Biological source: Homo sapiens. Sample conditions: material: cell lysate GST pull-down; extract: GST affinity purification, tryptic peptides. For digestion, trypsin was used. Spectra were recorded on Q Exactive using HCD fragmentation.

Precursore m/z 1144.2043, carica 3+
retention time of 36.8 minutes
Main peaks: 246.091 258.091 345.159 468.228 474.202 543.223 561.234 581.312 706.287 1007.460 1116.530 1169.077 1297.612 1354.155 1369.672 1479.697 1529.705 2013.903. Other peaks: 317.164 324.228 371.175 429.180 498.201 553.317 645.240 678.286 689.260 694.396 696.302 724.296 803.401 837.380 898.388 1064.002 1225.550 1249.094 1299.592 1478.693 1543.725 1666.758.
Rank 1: [Carbamidomethyl]-MGVESYLPC[Carbamidomethyl]PLLPSYHC[Carbamidomethyl]PGVPSEASAGSGTPR
Confidence: tentative
Neutral mass: 3429.591 Da
Peak labels: y25++ = 1297.61, y12+ = 1116.53, b2+ = 246.09, y15+ = 1369.67, y20+ = 2013.90, b4+ = 474.20, b5-H2O+ = 543.22, b6-H2O+ = 706.29, b3+ = 345.16, y20++ = 1007.46, y23++ = 1169.08, int PC[Carbamidomethyl]PLL = 581.31, int PC[Carbamidomethyl] = 258.09, int LPC[Carbamidomethyl]P = 468.23, y16+ = 1529.71, b5+ = 561.23, y26++ = 1354.16, y17+ = 1666.76, b6+ = 724.30, y21++ = 1064.00, a6+ = 696.30, b7+ = 837.38, y9+ = 803.40, a3+ = 317.16, int LPC[Carbamidomethyl] = 371.18, int PLL = 324.23, y29++ = 1543.73, y24++ = 1249.09